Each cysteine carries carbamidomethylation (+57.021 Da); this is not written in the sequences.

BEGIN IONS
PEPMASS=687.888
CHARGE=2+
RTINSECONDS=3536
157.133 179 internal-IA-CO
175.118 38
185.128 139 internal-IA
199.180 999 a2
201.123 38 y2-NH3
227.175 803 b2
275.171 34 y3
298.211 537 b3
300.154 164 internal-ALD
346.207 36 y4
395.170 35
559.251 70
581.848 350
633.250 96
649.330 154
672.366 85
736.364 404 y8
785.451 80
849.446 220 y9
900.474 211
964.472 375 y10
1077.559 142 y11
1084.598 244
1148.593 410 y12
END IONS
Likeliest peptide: LIALDLAGM[Dioxidation]VAGAK (prob. 90%)
PTMs: dioxidation on M9 | Theoretical neutral mass: 1373.7588 Da | Share of listed intensity explained: 77% | Bonds covered: 7 of 13

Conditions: The sample was digested using trypsin. Recorded on Q Exactive.